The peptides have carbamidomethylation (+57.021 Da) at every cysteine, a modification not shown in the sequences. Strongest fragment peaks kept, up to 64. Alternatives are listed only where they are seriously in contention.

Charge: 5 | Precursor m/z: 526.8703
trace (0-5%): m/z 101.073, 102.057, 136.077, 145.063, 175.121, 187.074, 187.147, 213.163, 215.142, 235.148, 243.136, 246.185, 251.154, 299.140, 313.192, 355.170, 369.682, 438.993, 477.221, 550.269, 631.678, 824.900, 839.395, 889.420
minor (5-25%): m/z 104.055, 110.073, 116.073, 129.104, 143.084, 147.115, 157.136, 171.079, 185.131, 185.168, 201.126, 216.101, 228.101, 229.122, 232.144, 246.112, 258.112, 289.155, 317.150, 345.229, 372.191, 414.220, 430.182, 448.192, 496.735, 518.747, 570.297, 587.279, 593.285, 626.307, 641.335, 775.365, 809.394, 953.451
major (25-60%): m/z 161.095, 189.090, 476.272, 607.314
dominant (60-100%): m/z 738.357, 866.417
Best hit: AIQAGEALVEVSHCGVCHTDLHVK
Probability correct: 90%
Other contenders: none in contention
Elemental formula: C111H180N34O36S2; Precursor mass error: +15.6 ppm; Matched intensity: 15%; Bond coverage: 10 of 23; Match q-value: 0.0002; Observed mass: 2629.315 Da; Residues whose order the peaks leave open: A1-I2, A4-E6, S12-H22
Explained peaks: {"147.115": "y1", "246.185": "y2", "775.365": "y13^2+", "824.900": "y14^2+", "550.269": "y14^3+", "889.420": "y15^2+", "593.285": "y15^3+", "626.307": "y16^3+", "185.131": "b2", "313.192": "b3", "570.297": "b6", "641.335": "b7", "129.104": "y1-18", "157.136": "a2", "101.073": "immonium Q", "102.057": "immonium E", "110.073": "immonium H"}
Looks chimeric with: TSGAMMMLGR (2+), giving y1 175.121, b2 189.090, y2 232.144, b3 246.112, b4 317.150, y3 345.229, b5 448.192, y4 476.272, y5 607.314, y6 738.357, y7 809.394, y8 866.417, y9 953.451

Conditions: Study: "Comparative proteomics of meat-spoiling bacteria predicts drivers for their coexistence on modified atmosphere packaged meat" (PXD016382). For digestion, trypsin was used. Instrument used: Q Exactive HF-X. Fragmentation used: HCD.